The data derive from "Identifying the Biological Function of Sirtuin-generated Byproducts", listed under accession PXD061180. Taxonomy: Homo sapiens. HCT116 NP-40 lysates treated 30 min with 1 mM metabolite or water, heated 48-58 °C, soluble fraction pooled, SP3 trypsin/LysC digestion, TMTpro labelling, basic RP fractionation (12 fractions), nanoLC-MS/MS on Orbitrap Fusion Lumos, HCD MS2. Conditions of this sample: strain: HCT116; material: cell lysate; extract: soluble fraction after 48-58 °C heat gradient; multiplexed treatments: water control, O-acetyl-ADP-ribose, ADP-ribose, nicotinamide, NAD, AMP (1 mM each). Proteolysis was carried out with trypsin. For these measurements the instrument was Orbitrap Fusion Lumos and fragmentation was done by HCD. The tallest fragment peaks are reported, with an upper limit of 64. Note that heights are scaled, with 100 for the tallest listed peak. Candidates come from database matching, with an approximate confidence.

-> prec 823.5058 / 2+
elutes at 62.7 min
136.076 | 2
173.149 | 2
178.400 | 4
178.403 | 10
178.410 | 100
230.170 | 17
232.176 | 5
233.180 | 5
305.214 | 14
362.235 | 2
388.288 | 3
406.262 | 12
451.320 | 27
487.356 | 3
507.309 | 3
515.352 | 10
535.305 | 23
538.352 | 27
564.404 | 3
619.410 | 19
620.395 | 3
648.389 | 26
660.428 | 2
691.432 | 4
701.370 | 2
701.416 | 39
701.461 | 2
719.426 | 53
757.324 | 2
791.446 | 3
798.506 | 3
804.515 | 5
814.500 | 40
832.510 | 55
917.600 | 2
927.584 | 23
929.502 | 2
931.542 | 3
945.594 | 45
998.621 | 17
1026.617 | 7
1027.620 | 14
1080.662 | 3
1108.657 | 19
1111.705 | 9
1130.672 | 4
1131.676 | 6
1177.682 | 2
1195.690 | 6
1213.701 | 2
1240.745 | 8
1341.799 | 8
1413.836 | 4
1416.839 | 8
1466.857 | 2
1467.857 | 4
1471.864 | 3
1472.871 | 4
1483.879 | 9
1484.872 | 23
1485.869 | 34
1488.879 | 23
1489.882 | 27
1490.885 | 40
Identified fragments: 451.32 y1; 538.35 y2; 701.42 y3; 814.50 y4; 927.58 y5; 998.62 y6; 1111.71 y7; 1240.75 y8; 406.26 b1; 535.31 b2; 648.39 b3; 719.43 b4; 832.51 b5; 945.59 b6; 1108.66 b7; 1195.69 b8; 1177.68 b8-H2O; 507.31 a2; 620.40 a3; 691.43 a4; 804.52 a5; 917.60 a6; 1080.66 a7; 136.08 Imm-Y; 305.21 intact tag
Match: [TMTpro]-TELAILYSK[TMTpro] (near certain)
Mods: a TMTpro tag on the N-terminus and a TMTpro tag on K9
Formula: C64[13C]14H130N12[15N]4O21
Intensity explained: 52%
Bond coverage: 8 of 8
Measured neutral mass: 1644.997 Da
Peptide ends: one end was not made by the enzyme